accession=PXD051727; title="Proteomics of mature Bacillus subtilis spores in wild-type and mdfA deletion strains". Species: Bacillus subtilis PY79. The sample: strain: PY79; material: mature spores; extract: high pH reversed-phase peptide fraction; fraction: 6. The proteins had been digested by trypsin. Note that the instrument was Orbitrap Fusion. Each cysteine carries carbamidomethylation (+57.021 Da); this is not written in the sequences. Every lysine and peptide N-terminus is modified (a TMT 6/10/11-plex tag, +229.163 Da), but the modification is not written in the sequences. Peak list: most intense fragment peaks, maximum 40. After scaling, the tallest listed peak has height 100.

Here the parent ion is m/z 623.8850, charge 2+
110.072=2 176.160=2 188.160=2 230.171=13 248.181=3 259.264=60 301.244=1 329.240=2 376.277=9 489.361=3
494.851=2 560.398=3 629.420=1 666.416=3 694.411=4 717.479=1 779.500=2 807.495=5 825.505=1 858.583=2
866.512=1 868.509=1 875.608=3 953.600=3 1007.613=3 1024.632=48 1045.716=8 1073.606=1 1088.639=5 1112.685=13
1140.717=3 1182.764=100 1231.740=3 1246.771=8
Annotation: -
First choice: unknown
Precursor neutral mass: 1245.755 Da